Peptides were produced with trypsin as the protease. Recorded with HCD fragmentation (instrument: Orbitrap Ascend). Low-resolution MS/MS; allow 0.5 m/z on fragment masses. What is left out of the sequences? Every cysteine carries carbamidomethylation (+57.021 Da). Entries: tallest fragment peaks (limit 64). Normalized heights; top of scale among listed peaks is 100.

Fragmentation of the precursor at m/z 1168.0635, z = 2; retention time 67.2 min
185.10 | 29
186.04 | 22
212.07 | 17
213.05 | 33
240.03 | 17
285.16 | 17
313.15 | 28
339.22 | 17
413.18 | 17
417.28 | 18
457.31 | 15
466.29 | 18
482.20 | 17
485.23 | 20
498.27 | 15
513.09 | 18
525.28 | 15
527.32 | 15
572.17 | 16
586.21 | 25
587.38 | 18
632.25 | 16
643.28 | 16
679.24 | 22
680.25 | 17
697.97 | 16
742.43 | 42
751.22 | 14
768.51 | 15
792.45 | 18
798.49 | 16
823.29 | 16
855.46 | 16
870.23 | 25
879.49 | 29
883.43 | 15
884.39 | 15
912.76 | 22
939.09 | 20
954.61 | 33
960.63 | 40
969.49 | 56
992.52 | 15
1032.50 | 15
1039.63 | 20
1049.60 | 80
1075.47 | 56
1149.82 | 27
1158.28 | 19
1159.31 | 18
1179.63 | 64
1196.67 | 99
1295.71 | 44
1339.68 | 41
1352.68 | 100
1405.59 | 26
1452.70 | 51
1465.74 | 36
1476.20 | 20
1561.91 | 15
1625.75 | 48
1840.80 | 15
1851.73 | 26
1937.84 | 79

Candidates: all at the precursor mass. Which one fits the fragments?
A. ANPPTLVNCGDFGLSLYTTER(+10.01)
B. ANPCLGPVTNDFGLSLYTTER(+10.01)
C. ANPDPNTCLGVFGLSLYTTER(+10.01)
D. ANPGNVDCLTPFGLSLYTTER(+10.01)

The answer is C, ANPDPNTCLGVFGLSLYTTER(+10.01).

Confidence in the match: 99%
Fragment assignments: 185.10 y_1, 498.27 y_4-H2O, 679.24 y_5, 792.45 y_6, 870.23 b_8, 879.49 y_7, 960.63 y_17-H2O++, 969.49 y_17++, 992.52 y_8, 1032.50 y_9-NH3, 1049.60 y_9, 1075.47 y_19++, 1196.67 y_10, 1295.71 y_11, 1352.68 y_12, 1465.74 y_13, 1625.75 y_14, 1840.80 y_16, 1937.84 y_17